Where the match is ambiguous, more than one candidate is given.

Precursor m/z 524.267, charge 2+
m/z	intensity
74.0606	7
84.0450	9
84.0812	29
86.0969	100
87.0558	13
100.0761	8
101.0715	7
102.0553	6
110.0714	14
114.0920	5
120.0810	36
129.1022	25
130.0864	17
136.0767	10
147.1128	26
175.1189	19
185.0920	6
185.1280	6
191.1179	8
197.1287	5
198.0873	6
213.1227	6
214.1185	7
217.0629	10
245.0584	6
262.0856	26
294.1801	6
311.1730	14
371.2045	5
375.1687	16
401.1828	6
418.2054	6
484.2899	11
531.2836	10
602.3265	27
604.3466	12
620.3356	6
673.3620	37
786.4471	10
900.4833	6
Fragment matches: 175.1189 y1; 418.2054 y3; 531.2836 y4; 602.3265 y5; 673.3620 y6; 786.4471 y7; 900.4833 y8; 262.0856 b2; 375.1687 b3; 401.1828 y3-NH3; 198.0873 b2-CH4SO; 245.0584 b2-NH3; 311.1730 b3-CH4SO; 185.1280 internal LA; 84.0450 immonium Q-NH3; 86.0969 immonium L/I; 87.0558 immonium N; 101.0715 immonium Q
Matches:
1. M[+15.9949]NLAAIQDR [secure, 99%]
Modifications: oxidation on M1 | Theoretical neutral mass: 1046.5179 Da | Matched intensity: 54% | Bond coverage: 7 of 8 | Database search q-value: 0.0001 | Taxon: Taeniopygia guttata

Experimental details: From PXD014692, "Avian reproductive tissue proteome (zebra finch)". The sample was sourced from Taeniopygia guttata. Protease for the digest: trypsin. The fragmentation method was HCD, and the measurements were made on Q Exactive.